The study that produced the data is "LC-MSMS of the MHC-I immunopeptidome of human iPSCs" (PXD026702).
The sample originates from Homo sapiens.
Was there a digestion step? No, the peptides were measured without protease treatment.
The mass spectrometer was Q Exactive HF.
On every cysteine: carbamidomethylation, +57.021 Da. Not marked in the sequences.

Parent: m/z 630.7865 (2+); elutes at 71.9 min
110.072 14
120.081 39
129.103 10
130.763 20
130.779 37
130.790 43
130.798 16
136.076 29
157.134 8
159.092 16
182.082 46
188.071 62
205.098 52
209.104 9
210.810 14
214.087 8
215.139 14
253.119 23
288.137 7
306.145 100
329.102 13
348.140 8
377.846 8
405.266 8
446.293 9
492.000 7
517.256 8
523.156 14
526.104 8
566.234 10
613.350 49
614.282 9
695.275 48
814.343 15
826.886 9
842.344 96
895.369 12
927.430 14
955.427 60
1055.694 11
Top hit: HAENNEFITW
Confidence: confident, 99%
Precursor mass error: +1.1 ppm | Backbone bonds with an ion: 6 of 9 | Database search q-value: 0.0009 | Source protein: Ras GTPase-activating-like protein IQGAP1 (IQGAP1, P46940) | Species: Homo sapiens | Precursor neutral mass: 1259.558 Da
Ions assigned:
110.072 14 imm H
120.081 39 imm F
129.103 10 n/a
130.763 20 n/a
130.779 37 n/a
130.790 43 n/a
130.798 16 n/a
136.076 29 n/a
157.134 8 n/a
159.092 16 imm W
182.082 46 n/a
188.071 62 n/a
205.098 52 y1
209.104 9 b2
210.810 14 n/a
214.087 8 n/a
215.139 14 int. IT
253.119 23 n/a
288.137 7 y2-18
306.145 100 y2
329.102 13 n/a
348.140 8 b6^2+
377.846 8 n/a
405.266 8 n/a
446.293 9 n/a
492.000 7 n/a
517.256 8 n/a
523.156 14 n/a
526.104 8 n/a
566.234 10 b5
613.350 49 n/a
614.282 9 n/a
695.275 48 b6
814.343 15 a7
826.886 9 n/a
842.344 96 b7
895.369 12 n/a
927.430 14 a8
955.427 60 b8
1055.694 11 n/a